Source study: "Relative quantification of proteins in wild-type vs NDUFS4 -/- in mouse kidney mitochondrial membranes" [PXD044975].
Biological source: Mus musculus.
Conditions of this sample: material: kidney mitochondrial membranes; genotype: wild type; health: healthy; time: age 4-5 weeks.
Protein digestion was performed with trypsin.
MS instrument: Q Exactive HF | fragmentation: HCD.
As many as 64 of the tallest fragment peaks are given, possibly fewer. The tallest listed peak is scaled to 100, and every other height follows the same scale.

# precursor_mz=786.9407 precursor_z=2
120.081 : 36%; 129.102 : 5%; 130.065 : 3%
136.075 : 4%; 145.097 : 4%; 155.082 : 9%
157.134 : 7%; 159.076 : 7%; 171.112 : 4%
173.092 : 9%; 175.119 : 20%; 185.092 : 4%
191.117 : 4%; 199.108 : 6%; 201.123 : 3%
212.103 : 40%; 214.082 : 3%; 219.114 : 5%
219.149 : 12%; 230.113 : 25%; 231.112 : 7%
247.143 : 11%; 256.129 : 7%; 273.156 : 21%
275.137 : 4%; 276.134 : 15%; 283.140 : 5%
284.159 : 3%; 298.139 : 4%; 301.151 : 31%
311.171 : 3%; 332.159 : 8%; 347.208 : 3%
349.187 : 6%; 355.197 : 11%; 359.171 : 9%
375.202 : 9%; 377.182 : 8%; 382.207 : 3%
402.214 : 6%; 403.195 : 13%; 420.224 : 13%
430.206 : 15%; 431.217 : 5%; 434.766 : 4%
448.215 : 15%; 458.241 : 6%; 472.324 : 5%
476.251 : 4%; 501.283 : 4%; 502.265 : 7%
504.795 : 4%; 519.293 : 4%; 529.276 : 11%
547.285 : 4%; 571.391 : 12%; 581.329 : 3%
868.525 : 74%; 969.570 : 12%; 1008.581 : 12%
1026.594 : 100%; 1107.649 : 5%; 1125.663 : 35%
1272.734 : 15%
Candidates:
1) ATGAFVGTPAEVALIR [very high]
Molecular formula: C71H117N19O21 | Calculated monoisotopic mass: 1571.8671 Da | Mass error: -0.2 ppm | Matched intensity: 84% | Bonds covered: 10 of 15 | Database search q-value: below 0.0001 | Peptide ends: one end was not made by the enzyme | Order taken from the database: A1-T2, P9-E11, A13-I15
Fragment assignments: {"175.119": "y1+", "472.324": "y4+", "571.391": "y5+", "868.525": "y8+", "434.766": "y8++", "969.570": "y9+", "1026.594": "y10+", "1125.663": "y11+", "1272.734": "y12+", "173.092": "b2+", "230.113": "b3+", "301.151": "b4+", "448.215": "b5+", "547.285": "b6+", "1008.581": "y10-H2O+", "504.795": "y10-H2O++", "1107.649": "y11-H2O+", "155.082": "b2-H2O+", "212.103": "b3-H2O+", "283.140": "b4-H2O+", "430.206": "b5-H2O+", "529.276": "b6-H2O+", "145.097": "a2+", "273.156": "a4+", "420.224": "a5+", "519.293": "a6+", "159.076": "internal TG", "171.112": "internal VA", "191.117": "internal AF-CO", "199.108": "internal TP", "219.114": "internal AF", "219.149": "internal FV-CO", "247.143": "internal FV", "256.129": "internal GTP", "276.134": "internal GAF", "298.139": "internal PAE", "355.197": "internal VGTP", "375.202": "internal GAFV", "377.182": "internal TGAF", "581.329": "internal PAEVAL", "120.081": "Imm-F"}